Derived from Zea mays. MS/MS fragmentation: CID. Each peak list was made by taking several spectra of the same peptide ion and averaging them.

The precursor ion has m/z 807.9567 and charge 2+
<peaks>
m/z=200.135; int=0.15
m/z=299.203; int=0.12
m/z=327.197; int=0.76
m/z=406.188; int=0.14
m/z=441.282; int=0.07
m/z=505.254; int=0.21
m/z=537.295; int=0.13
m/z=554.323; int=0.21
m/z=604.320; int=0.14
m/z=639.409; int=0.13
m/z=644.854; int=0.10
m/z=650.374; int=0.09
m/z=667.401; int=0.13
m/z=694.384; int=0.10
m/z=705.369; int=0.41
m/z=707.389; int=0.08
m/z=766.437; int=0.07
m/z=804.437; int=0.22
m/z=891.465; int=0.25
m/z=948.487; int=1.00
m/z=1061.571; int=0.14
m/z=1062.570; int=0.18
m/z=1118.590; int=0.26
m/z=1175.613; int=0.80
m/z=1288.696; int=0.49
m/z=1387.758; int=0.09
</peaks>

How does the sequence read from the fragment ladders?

For the precursor at m/z 807.9567 in charge state 2+, the neutral mass is 1613.899 Da.

Start at 19.018 (water plus a proton) and follow the y series from the C-terminus:
y 406.188: +387.170 = a stretch that the mass alone does not identify
y 505.254: +99.066 = V
y 604.320: +99.066 = V
y 705.369: +101.049 = T
y 804.437: +99.068 = V
y 891.465: +87.028 = S
y 948.487: +57.022 = G
y 1061.571: +113.084 = L/I
y 1118.590: +57.019 = G
y 1175.613: +57.023 = G
y 1288.696: +113.083 = L/I
y 1387.758: +99.062 = V
MH+ minus the last y ion: 227.15 = perhaps A + R, or K + V (order unknown)

b series, N-terminal residue first, counted from a proton (1.007):
b 327.197: +326.190 = a stretch that the mass alone does not identify
b 554.323: +227.126 = perhaps A + R, or L/I + N, or Q + V (order unknown)
b 667.401: +113.078 = L/I

Putting the steps together: [227.15]VLGGLGSVTVV[387.170]. This is not a full sequence. L = Leu or Ile.

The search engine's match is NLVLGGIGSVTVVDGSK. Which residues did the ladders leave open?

Gap 227.15 -> NL (227.127)
Gap 387.170 -> DGSK (387.175)
Its calculated mass is 1613.899 Da, and the precursor gives 1613.899.

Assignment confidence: 0.99
Matched peaks:
200.14 → a2
299.20 → a3
327.20 → b3
406.19 → y4
505.25 → y5
537.30 → b6-NH3
554.32 → b6
604.32 → y6
639.41 → a7
644.85 → y14++
650.37 → b7-NH3
667.40 → b7
694.38 → y15++
705.37 → y7
804.44 → y8
891.47 → y9
948.49 → y10
1061.57 → y11
1062.57 → y11 M+1
1118.59 → y12
1175.61 → y13
1288.70 → y14
1387.76 → y15